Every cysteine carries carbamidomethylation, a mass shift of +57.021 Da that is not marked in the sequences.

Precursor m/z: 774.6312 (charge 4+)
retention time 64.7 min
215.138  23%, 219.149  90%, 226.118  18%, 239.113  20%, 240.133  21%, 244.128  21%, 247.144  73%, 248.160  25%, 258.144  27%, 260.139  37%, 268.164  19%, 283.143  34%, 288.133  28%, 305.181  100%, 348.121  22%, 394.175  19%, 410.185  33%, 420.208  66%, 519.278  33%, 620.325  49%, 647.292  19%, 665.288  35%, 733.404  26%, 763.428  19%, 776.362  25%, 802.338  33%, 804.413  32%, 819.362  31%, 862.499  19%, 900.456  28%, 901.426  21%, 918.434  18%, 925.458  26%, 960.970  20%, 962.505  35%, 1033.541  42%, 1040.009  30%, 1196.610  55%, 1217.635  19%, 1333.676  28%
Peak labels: 248.160 y(2) +TK | 305.181 y(3) +G | 420.208 y(4) +D | 519.278 y(5) +V | 260.139 y(5)++ | 620.325 y(6) +T | 733.404 y(7) +L | 962.505 y(9) +TQ | 1033.541 y(10) +A | 1196.610 y(11) +Y | 1333.676 y(12) +H | 925.458 y(17)++ | 960.970 y(18)++ +A | 1040.009 y(20)++ +SA | 244.128 b(3) +TAA | 819.362 b(8) | 410.185 b(8)++ | 918.434 b(9) +V | 226.118 b(3)-H2O | 802.338 b(8)-NH3 | 215.138 int(LT) | 239.113 int(TH) | 240.133 int(VSA-H2O) | 258.144 int(VSA) | 288.133 int(WT) | 348.121 int(AEM(+15.99))
Interpretation: TAAEM(+15.99)AGK(+43.01)VVSAAGWTATHYATQLTVDGTK (highly likely)
PTMs: oxidation on M5 and carbamylation on K8
Chemical formula: C133H211N37O46S
Measured neutral mass: 3094.496 Da
Order not shown by the fragments: T1-A3, E4-K8, S11-A12, G14-T18, T22-Q23, T29-K30

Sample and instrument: Digestion was done with trypsin. Precursor fragmentation: HCD.